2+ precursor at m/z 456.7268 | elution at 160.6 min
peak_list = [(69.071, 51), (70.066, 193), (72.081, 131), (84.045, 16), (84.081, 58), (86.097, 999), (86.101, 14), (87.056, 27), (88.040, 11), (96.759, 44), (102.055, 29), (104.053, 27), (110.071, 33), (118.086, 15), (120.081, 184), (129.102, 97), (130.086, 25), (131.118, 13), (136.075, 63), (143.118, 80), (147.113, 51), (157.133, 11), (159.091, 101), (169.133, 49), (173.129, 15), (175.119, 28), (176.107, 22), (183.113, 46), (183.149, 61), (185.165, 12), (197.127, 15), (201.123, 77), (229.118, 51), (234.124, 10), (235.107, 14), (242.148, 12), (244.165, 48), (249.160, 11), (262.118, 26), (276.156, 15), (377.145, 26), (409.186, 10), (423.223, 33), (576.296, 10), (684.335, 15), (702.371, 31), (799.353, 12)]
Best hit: IDFNFEK, 99%
Modifications: none; Chemical formula: C43H61N9O13; Explained intensity: 61%; Cleavages seen: 5 of 6; Stretches of unproven order: F3-N4
Marked peaks: 84.045 -> imm E-H2O, 84.081 -> imm K-NH3, 86.097 -> imm L/I, 87.056 -> imm N, 88.040 -> imm D, 102.055 -> imm E, 120.081 -> imm F, 129.102 -> y1-H2O, 130.086 -> y1-NH3, 147.113 -> y1, 201.123 -> a2, 229.118 -> b2, 234.124 -> int(FN-CO), 262.118 -> int(FN), 276.156 -> y2, 377.145 -> int(DFN), 409.186 -> int(FNF), 423.223 -> y3, 684.335 -> y5, 799.353 -> y6

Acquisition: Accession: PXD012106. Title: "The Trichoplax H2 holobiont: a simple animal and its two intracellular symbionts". The sample is from Trichoplax sp. H2. Sample details: material: whole animals. Proteins were cut into peptides with trypsin. The peptide ions were fragmented by HCD; the mass spectrometer was Q Exactive.